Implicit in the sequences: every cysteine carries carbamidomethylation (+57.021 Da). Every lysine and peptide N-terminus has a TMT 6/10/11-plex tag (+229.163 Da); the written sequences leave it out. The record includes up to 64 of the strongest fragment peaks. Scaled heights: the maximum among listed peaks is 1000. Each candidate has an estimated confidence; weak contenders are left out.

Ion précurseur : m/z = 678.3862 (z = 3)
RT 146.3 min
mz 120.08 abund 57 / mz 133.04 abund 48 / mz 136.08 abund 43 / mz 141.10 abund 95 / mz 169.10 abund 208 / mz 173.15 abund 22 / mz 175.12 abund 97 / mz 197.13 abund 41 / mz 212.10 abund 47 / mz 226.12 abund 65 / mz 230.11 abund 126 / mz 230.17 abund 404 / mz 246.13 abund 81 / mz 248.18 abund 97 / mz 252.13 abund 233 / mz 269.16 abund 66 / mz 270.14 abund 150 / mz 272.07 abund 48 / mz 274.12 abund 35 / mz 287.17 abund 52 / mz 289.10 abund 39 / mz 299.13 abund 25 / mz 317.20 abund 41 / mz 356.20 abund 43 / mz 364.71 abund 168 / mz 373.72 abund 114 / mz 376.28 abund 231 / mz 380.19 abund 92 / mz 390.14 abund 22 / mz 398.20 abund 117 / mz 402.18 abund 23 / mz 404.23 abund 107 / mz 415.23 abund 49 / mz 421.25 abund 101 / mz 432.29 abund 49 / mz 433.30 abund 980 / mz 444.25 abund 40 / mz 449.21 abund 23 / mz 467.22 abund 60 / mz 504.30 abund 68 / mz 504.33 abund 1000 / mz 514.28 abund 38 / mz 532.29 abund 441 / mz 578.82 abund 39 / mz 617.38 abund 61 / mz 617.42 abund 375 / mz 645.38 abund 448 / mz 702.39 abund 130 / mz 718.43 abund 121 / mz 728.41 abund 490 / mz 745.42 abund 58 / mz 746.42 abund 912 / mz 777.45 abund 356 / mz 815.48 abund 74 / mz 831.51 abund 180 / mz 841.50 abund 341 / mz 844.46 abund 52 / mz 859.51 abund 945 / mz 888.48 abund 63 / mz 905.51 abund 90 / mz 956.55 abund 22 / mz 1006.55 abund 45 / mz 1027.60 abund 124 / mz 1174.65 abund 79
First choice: SSQLTLPATQCLAGK
Chance of being right: 99%
Chemical formula: C82[13C]8H155N21[15N]2O27S | Precursor error: -1.2 ppm | Matched intensity: 85% | Bonds covered: 14 of 14 | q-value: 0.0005 | Organism: Homo sapiens | Residues the ladder does not order: none
Explained peaks:
m/z 376.28: y1
m/z 433.30: y2
m/z 504.33: y3
m/z 617.42: y4
m/z 777.45: y5
m/z 905.51: y6
m/z 1006.55: y7
m/z 1174.65: y9
m/z 317.20: b1
m/z 404.23: b2
m/z 532.29: b3
m/z 645.38: b4
m/z 746.42: b5
m/z 859.51: b6
m/z 956.55: b7
m/z 1027.60: b8
m/z 888.48: y6-NH3
m/z 578.82: y9-H2O²⁺
m/z 514.28: b3-H2O
m/z 728.41: b5-H2O
m/z 841.50: b6-H2O
m/z 504.30: a3
m/z 617.38: a4
m/z 718.43: a5
m/z 831.51: a6
m/z 141.10: internal-PA-CO
m/z 169.10: internal-PA
m/z 212.10: internal-TQ-H2O
m/z 230.11: internal-TQ
m/z 246.13: internal-CL-CO
m/z 252.13: internal-PAT-H2O
m/z 270.14: internal-PAT
m/z 274.12: internal-CL
m/z 289.10: internal-QC
m/z 390.14: internal-TQC
m/z 398.20: internal-PATQ
m/z 402.18: internal-QCL
m/z 133.04: imm. C(cam)
m/z 230.17: intact tag

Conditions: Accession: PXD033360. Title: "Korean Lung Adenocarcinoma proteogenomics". Species sampled: Homo sapiens. Conditions of this sample: material: lung tissue; clinical group: never-smoker lung adenocarcinoma without EGFR or ALK alteration; extract: tryptic peptides, high-pH reversed-phase fraction, global proteome; fraction: 11. The proteins underwent trypsin digestion. MS instrument: Q Exactive | fragmentation: HCD.